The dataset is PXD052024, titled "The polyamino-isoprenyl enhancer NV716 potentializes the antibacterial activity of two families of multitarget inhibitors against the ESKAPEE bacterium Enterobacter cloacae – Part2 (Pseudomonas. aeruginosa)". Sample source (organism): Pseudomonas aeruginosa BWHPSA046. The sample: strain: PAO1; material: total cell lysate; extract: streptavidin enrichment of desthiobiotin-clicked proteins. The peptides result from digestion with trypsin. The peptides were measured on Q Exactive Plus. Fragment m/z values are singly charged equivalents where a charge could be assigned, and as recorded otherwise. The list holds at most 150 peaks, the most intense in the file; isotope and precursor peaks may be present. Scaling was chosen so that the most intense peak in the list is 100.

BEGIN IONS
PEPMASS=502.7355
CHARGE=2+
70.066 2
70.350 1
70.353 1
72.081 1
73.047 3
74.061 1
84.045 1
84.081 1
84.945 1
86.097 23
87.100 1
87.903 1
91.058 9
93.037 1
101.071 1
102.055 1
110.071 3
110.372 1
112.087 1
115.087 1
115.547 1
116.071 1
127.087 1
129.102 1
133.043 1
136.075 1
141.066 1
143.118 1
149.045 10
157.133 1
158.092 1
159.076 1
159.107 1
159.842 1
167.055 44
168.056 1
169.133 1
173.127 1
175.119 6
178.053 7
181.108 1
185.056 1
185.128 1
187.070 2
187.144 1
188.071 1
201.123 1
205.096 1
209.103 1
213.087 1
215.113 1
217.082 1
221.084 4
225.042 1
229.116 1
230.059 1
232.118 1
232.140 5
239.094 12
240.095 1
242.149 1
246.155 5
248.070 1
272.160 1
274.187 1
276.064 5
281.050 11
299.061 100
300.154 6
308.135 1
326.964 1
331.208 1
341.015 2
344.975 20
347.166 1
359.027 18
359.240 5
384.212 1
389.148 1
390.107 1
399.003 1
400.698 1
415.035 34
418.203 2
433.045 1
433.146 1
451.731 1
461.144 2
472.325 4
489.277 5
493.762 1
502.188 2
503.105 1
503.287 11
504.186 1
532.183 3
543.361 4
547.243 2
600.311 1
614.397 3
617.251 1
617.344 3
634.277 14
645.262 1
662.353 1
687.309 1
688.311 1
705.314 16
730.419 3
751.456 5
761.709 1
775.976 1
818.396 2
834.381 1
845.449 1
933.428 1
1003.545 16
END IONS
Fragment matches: 175.119 (y1 +R), 232.140 (y2 +G), 347.166 (y3 +D), 418.203 (y4 +A), 547.243 (y5 +E), 634.277 (y6 +S), 705.314 (y7 +A), 818.396 (y8 +I), 933.428 (y9 +D), 187.070 (b2 +AD), 300.154 (b3 +I), 158.092 (y1-NH3), 215.113 (y2-NH3), 617.251 (y6-NH3), 687.309 (y7-H2O), 400.698 (y8-H2O(2+)), 159.076 (a2), 272.160 (a3), 84.045 (E-H2O immonium), 86.097 (L/I immonium), 102.055 (E immonium), 112.087 (R-NH3 immonium), 87.100 (L/I immonium 13C), 188.071 (b2 13C)
Likeliest peptide: ADIASEADGR (0.99)
Modifications: none
Calculated monoisotopic mass: 1003.4571 Da
Error: -0.6 ppm
Intensity explained: 18%